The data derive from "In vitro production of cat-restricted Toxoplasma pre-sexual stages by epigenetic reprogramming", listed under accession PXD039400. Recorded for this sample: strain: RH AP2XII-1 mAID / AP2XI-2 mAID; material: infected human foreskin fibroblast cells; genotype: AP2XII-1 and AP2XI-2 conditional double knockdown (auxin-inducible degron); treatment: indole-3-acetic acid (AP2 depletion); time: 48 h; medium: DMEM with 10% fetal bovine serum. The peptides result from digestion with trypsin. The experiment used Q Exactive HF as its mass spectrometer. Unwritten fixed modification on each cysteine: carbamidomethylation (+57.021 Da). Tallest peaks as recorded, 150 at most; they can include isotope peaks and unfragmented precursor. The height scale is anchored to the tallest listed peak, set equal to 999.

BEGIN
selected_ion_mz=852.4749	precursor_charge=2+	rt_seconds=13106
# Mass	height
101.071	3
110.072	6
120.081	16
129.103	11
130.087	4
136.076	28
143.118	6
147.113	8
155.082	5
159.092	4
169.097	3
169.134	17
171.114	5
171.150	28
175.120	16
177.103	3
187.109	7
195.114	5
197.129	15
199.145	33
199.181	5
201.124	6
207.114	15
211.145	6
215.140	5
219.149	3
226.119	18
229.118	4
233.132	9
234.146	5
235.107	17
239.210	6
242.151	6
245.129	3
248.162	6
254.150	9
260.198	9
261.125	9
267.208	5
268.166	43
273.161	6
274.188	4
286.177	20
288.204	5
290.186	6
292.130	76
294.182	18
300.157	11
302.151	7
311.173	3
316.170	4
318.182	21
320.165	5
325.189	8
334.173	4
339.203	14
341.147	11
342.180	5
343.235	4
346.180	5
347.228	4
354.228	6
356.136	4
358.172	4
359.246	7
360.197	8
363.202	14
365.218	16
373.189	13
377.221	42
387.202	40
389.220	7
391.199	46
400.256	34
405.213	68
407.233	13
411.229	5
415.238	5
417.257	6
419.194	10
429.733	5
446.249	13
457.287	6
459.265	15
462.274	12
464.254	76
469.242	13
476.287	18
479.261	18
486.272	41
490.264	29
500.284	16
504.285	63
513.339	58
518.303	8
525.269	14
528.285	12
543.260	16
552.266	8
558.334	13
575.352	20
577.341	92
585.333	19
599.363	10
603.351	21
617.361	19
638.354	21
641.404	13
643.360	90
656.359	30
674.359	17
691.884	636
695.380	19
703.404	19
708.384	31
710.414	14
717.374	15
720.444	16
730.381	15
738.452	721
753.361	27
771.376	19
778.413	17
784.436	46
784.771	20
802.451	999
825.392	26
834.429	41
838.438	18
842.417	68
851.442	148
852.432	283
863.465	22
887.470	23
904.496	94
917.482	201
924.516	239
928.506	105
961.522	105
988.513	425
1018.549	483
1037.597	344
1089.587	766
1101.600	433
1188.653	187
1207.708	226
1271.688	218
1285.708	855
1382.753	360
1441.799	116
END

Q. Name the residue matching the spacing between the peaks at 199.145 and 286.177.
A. Measured gap 87.032 versus residue mass 87.032: a match to serine (S).

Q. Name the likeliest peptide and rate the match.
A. VVSFGIIADPQLGM[Oxidation]LK
Probability correct: 0.99
Other candidates: none

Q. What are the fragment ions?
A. 101.071 is imm(Q), 120.081 is imm(F), 129.103 is y1-H2O, 130.087 is y1-NH3, 147.113 is y1, 171.150 is a2, 199.145 is b2, 260.198 is y2, 268.166 is b3-H2O, 286.177 is b3, 292.130 is internal SFG, 300.157 is internal IAD, 318.182 is internal FGI, 339.203 is internal PQL, 341.147 is internal DPQ, 343.235 is y3-CH4SO, 389.220 is y3-H2O, 391.199 is internal VSFG, 400.256 is y4-CH4SO, 405.213 is internal SFGI, 407.233 is y3, 415.238 is b4-H2O, 462.274 is a5, 464.254 is y4, 490.264 is b5, 513.339 is y5-CH4SO, 543.260 is internal PQLGM[Oxidation], 575.352 is a6, 577.341 is y5, 603.351 is b6, 641.404 is y6-CH4SO, 738.452 is y7-CH4SO, 802.451 is y7, 917.482 is y8, 924.516 is y9-CH4SO, 988.513 is y9, 1037.597 is y10-CH4SO, 1101.600 is y10, 1207.708 is y12-CH4SO, 1441.799 is y14-CH4SO
Apparently also in the isolation window: GVYPPVAGGPVYWALR [z=2] - 175.120 is y1, 288.204 is y2, 708.384 is y5, 961.522 is y8, 1018.549 is y9, 1089.587 is y10, 1188.653 is y11, 1285.708 is y12, 1382.753 is y13